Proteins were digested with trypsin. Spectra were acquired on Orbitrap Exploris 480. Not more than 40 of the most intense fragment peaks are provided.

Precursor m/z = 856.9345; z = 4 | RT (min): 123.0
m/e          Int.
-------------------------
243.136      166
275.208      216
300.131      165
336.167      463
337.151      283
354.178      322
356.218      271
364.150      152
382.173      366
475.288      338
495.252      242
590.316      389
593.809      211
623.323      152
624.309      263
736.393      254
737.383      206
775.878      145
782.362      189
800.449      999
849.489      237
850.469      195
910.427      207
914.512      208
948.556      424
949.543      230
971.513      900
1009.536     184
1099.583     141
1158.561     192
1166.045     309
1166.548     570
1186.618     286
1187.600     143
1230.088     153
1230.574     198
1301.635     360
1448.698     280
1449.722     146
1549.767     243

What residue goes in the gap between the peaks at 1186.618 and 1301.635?
The distance between the peaks is 115.017, which fits the residue mass of aspartate (D), 115.027.

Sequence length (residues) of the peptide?
Peptide length = 30 residues.

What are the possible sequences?
QNGVLELLVKPYETYQTFDSQGNPIDAEKK, very high, 99%

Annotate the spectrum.
800.449: y7 | 971.513: y9 | 1166.548: y20++ isotope | 948.556: b9-H2O | 590.316: y5 | 382.173: b4-NH3 | 1301.635: y12 | 475.288: y4 | 1166.045: y20++ | 1186.618: y11 | 1448.698: y13 | 356.218: internal-LEL | 624.309: b6-NH3 | 736.393: b7-H2O | 1549.767: y14 | 495.252: b5-NH3 | 849.489: b8-H2O | 949.543: b9-NH3 | 275.208: y2 | 593.809: y11++ | 914.512: y8 | 737.383: b7-NH3 | 850.469: b8-NH3 | 1009.536: y26+++ | 243.136: internal-LE | 300.131: b3 | 1230.088: y21++ | 364.150: internal-TFD | 623.323: b6-H2O | 1099.583: y10

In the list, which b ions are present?
b3.

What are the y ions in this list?
y2, y4, y5, y7, y8, y9, y10, y11, y12, y13, y14, y20, y21 and y26.

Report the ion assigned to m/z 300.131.
Peak m/z 300.131 -> b3: the first 3 residues (QNG), charge 1+.

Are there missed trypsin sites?
1, namely after K29.